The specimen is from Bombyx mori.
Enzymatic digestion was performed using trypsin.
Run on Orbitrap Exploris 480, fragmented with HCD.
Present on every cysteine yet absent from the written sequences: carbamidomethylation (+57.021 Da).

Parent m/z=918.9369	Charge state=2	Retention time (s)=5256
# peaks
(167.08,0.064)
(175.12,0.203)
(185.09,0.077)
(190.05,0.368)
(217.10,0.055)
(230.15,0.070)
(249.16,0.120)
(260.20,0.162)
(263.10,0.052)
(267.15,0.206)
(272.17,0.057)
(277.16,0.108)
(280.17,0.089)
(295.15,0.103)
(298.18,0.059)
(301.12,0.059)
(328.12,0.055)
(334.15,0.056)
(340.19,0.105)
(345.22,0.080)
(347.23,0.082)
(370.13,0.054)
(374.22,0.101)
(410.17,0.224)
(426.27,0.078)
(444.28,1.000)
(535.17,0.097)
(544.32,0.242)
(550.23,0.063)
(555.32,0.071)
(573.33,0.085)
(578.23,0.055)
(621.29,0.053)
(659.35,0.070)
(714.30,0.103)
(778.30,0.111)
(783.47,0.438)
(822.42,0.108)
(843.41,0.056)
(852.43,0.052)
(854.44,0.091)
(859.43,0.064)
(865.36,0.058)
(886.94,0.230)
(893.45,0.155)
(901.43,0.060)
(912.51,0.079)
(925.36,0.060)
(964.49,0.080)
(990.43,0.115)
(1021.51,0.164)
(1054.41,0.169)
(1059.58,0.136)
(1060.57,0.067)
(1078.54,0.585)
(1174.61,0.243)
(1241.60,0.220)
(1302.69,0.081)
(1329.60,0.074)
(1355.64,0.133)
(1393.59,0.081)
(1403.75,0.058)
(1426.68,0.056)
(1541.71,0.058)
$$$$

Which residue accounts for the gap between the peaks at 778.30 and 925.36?
The peaks are 147.06 apart, matching phenylalanine (F) with residue mass 147.07.

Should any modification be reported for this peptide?
Yep: acetylation on the N-terminus and oxidation on M1.

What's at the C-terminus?
Residue: lysine (K).

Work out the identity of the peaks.
167.08 is internal PS-H2O | 185.09 is internal PS | 190.05 is b1+ | 230.15 is internal TK | 260.20 is y2+ | 263.10 is internal DF | 280.17 is internal PSL-H2O | 298.18 is internal PSL | 340.19 is internal EPL | 347.23 is y3+ | 370.13 is b3-CH4SO+ | 426.27 is y4-H2O+ | 444.28 is y4+ | 535.17 is b4+ | 555.32 is y5-H2O+ | 573.33 is y5+ | 714.30 is b6-CH4SO+ | 778.30 is b6+ | 783.47 is y7+ | 886.94 is prec-CH4SO++ | 912.51 is y8+ | 925.36 is b7+ | 1054.41 is b8+ | 1059.58 is y9+ | 1174.61 is y10+ | 1302.69 is y11+ | 1329.60 is b11-CH4SO+ | 1393.59 is b11+ | 1403.75 is y12+

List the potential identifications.
1. [Acetyl]-M[Oxidation]EDTKDFEPLEPSLK: almost certain, 99%
Probably co-isolated: FFDANYGGAAYDAVAQR (2+), giving 175.12 is y1+ | 295.15 is b2+ | 374.22 is y3+ | 410.17 is b3+ | 544.32 is y5+ | 659.35 is y6+ | 822.42 is y7+ | 893.45 is y8+ | 964.49 is y9+ | 1021.51 is y10+ | 1078.54 is y11+ | 1241.60 is y12+ | 1355.64 is y13+ | 1426.68 is y14+ | 1541.71 is y15+